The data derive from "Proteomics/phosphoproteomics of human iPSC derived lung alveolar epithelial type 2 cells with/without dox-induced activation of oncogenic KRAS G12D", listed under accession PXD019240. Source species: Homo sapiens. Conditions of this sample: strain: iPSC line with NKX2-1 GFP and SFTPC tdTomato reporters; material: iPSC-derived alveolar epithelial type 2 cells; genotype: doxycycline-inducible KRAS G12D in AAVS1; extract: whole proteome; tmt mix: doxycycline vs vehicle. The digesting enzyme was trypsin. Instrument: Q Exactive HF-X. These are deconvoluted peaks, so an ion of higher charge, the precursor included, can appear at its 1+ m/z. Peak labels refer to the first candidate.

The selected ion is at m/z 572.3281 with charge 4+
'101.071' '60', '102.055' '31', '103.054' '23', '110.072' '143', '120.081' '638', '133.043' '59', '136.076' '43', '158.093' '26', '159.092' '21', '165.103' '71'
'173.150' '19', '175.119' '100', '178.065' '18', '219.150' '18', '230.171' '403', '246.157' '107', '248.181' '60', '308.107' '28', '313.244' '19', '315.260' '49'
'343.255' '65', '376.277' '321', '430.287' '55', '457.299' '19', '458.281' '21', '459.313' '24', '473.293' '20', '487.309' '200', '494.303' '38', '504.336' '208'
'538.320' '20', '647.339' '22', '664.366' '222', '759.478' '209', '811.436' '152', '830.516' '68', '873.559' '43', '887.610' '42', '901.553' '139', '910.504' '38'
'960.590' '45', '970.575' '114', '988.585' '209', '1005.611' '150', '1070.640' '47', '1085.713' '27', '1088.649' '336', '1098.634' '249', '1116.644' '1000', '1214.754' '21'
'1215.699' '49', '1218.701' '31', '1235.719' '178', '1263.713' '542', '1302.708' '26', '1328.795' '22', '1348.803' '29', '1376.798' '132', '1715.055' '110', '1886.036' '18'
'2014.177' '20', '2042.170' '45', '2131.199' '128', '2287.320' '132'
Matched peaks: 101.071 Q immonium | 120.081 F immonium | 133.043 C(cam) immonium | 230.171 tag ion | 308.107 int. FC(+57.02) | 376.277 y1 | 487.309 y2-17 | 504.336 y2 | 647.339 y3-17 | 664.366 y3 | 759.478 b3 | 811.436 y4 | 830.516 b4 | 873.559 a5 | 901.553 b5 | 910.504 y5 | 960.590 a6 | 970.575 b6-18 | 988.585 b6 | 1088.649 a7 | 1098.634 b7-18 | 1116.644 b7 | 1235.719 a8 | 1263.713 b8 | 1348.803 a9 | 1376.798 b9
ID: (+229.16)-K(+229.16)GDAASQFLVFC(+57.02)QK(+229.16) [confident, 99%]
Monoisotopic mass: 2285.2811 Da; Cleavages seen: 11 of 13; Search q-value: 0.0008; Protein: Histone-lysine N-methyltransferase NSD2 (NSD2, O96028); Taxon: Homo sapiens; Observed mass: 2285.283 Da